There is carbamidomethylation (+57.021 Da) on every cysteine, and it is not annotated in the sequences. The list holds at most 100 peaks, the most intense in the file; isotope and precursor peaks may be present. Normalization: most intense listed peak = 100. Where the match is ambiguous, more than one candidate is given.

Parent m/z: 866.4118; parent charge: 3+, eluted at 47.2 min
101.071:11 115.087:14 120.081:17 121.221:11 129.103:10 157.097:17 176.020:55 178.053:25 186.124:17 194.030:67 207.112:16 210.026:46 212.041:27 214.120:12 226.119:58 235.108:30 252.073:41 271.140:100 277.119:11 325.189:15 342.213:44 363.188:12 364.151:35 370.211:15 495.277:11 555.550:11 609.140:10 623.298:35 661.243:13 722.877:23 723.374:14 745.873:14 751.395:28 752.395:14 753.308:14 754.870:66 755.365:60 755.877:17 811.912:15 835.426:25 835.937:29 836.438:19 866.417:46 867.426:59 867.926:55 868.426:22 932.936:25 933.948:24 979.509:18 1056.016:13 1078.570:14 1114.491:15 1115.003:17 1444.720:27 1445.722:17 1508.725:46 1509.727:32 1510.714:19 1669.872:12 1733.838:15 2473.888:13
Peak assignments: 271.140: b(3), 754.870: y(13)(2+), 755.365: y(13)(2+) M+1, 1508.725: y(13), 866.417: precursor(3+), 342.213: a(4), 623.298: y(5), 364.151: int. SFE, 1509.727: y(13) M+1, 751.395: y(6), 932.936: y(16)(2+), 979.509: y(8), 157.097: b(2), 120.081: imm(F), 1733.838: y(15), 370.211: b(4), 1078.570: y(9), 752.395: y(6) M+1, 745.873: y(13)-H2O(2+), 363.188: y(3), 101.071: imm(Q), 129.103: a(2)
Best hit: VGNVSFEMPQPGEM[Oxidation]VIDKPYSEK
Certainty: 0.98
Modified residues: oxidation on M14; Chemical formula: C114H177N27O38S2; Error: -2.1 ppm; Backbone bonds with an ion: 11 of 22; Stretches of unproven order: V1-G2, S5-E7, P9-Q10, P11-M14, I16-D17, P19-Y20, S21-K23

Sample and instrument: The enzyme used for digestion was trypsin. Mass spectrometer Q Exactive, fragmentation HCD.